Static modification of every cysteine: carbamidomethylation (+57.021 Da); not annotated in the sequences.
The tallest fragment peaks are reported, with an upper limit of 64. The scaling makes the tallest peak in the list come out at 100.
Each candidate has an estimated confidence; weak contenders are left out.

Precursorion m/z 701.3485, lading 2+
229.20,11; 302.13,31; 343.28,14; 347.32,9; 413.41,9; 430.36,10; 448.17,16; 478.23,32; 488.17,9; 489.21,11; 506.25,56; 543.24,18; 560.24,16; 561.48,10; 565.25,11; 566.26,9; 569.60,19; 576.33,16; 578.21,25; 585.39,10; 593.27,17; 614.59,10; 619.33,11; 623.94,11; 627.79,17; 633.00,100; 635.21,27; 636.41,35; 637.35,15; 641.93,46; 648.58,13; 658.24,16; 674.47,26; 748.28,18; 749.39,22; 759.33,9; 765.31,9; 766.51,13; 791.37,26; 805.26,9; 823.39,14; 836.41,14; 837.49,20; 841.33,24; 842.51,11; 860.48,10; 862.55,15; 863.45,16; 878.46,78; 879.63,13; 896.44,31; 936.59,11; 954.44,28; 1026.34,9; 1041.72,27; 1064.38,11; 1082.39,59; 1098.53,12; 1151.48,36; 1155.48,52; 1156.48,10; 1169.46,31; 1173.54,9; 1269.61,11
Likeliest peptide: DIGGYSTFLQSLT
Match confidence: 0.99
Molecular formula: C63H96N14O22 | Theoretical neutral mass: 1400.6824 Da | Precursor mass error: +0.1 ppm | Intensity explained: 39% | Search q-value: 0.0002 | Protein: Dolichyl-diphosphooligosaccharide--protein glycosyltransferase subunit wbp1 (wbp1, O59866) | Residues: 31-43 | Measured neutral mass: 1400.682 Da
What each peak is:
229.20: b2+
302.13: y3-H2O+
343.28: b4+
448.17: y4+
478.23: a5+
488.17: b5-H2O+
506.25: b5+
543.24: y5-H2O+
565.25: a6+
593.27: b6+
791.37: y7-H2O+
823.39: b8-H2O+
841.33: b8+
842.51: b8+ iso1
896.44: y8+
954.44: b9+
1064.38: b10-H2O+
1082.39: b10+
1098.53: y10-H2O+
1151.48: b11-H2O+
1169.46: b11+
1173.54: y11+
1269.61: y12-NH3+

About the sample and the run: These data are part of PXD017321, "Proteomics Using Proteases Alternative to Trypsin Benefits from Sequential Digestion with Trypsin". Material from Schizosaccharomyces pombe OY26 was analysed. Experimental condition: strain: oy26; material: whole cell lysate; extract: in-gel digest with AspN. Digested with Asp-N. The instrument in this experiment was LTQ Orbitrap Elite; ions were fragmented by CID. Low-resolution MS/MS; allow 0.5 m/z on fragment masses.